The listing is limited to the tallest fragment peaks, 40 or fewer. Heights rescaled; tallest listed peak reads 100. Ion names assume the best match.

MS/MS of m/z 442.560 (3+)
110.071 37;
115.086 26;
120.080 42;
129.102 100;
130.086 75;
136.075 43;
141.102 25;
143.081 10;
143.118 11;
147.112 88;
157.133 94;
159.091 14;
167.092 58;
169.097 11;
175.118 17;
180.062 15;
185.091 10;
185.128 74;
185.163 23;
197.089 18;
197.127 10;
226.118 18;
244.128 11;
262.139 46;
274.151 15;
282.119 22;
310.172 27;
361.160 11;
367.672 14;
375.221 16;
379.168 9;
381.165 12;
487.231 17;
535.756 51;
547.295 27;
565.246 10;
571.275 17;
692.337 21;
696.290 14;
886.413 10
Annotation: y1 +K = 147.11; y2 +D = 262.14; y3 +L = 375.22; y5 +WM = 692.34; y6 +H[Carbamidomethyl] = 886.41; y7^2 +S = 487.23; y8^2 +P = 535.76; y9^2 +A = 571.28; b2 +LA = 185.13; y1-H2O = 129.10; y1-NH3 = 130.09; y2-H2O = 244.13; a2 = 157.13; int AA-CO = 115.09; int AP-CO = 141.10; int AA = 143.08; int AP = 169.10; int PS = 185.09; int SH[Carbamidomethyl] = 282.12; int PSH[Carbamidomethyl]-H2O = 361.16; int PSH[Carbamidomethyl] = 379.17; int H[Carbamidomethyl]W = 381.17; int PSH[Carbamidomethyl]W = 565.25; int PSH[Carbamidomethyl]WM = 696.29; immonium H = 110.07; immonium W = 159.09
Top hit: LAAPSH[Carbamidomethyl]WMLDK (strong, 90%)
Formula: C60H92N16O16S; Calculated mass: 1324.6598 Da; Intensity explained: 71%; Bond coverage: 8 of 10; Source protein: 40S ribosomal protein S4 (DASC09_021130, A0AAV5QIW6); Residues: 12-22; Neutral mass: 1324.658 Da; Order not shown by the fragments: L1-A2, W7-M8

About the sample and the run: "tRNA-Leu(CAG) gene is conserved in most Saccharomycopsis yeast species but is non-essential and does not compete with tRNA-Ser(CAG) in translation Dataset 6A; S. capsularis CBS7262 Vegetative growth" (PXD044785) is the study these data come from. The sample was obtained from Saccharomycopsis capsularis. Cells scraped from YPD agar; Preomics iST lysis, LysC/trypsin digestion, optional iST column fractionation; C18 nanoLC (60 min for fractions, 180 min for whole lysate) on Q Exactive, DDA top-12 HCD. Experimental condition: strain: CBS7262; material: cells; time: vegetative growth, 3 days; medium: YPD agar. The proteins had been digested by trypsin. Fragmentation: HCD; instrument: Q Exactive.